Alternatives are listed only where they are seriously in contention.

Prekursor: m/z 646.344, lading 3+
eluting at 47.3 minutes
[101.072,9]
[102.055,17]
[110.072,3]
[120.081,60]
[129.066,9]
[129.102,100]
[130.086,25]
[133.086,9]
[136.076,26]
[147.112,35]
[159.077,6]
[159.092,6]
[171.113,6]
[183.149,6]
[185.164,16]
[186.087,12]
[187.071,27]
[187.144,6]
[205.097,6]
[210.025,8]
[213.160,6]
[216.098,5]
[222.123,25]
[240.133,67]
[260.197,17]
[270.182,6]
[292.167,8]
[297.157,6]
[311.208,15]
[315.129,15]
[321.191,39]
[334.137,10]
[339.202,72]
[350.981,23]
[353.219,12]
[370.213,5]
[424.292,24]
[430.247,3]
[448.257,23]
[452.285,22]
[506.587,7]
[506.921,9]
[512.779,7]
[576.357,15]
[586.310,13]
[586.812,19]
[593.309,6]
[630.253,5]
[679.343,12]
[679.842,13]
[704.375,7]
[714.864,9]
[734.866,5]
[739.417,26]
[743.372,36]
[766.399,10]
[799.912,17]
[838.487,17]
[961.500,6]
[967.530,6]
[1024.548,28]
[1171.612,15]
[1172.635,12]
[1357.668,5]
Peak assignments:
y1+ 147.112
y2+ 260.197
y4+ 448.257
y5+ 576.357
y6+ 739.417
y6++ 370.213
y7+ 838.487
y8+ 967.530
y9+ 1024.548
y9++ 512.779
y10+ 1171.612
y10++ 586.310
y12+ 1357.668
y12++ 679.343
y13++ 714.864
y14++ 743.372
y15++ 799.912
b2+ 240.133
b3+ 339.202
b4+ 452.285
b8+ 766.399
y1-H2O+ 129.102
y1-NH3+ 130.086
y4-H2O+ 430.247
y14-NH3++ 734.866
b2-H2O+ 222.123
b3-H2O+ 321.191
a3+ 311.208
a4+ 424.292
internal-GA 129.066
internal-GE-CO 159.077
internal-IG 171.113
internal-VI-CO 185.164
internal-GAG 186.087
internal-GE 187.071
internal-FG 205.097
internal-VI 213.160
internal-VIG 270.182
internal-YK 292.167
internal-GAGE 315.129
internal-GEF 334.137
immonium Q 101.072
immonium E 102.055
immonium F 120.081
immonium Y 136.076
y12++ isotope 679.842
Potential peptides:
#1 (pyro)-QKVIGAGEFGEVYKGMLK | 0.99
Share of listed intensity explained: 86%
Bond coverage: 14 of 17
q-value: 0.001
Protein match: Ephrin type-A receptor 2 (EPHA2, P29317)
Position in protein: 616-633
Taxon: Homo sapiens
Precursor neutral mass: 1936.010 Da

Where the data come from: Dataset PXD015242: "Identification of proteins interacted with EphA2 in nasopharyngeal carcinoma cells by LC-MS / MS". The sample is from Homo sapiens. Recorded for this sample: strain: 5-8F nasopharyngeal carcinoma cell line; material: cell lysate; health: nasopharyngeal carcinoma; extract: anti-EphA2 co-immunoprecipitate, SDS-PAGE in-gel tryptic digest. The proteins underwent trypsin digestion. Run on Q Exactive, fragmented with HCD.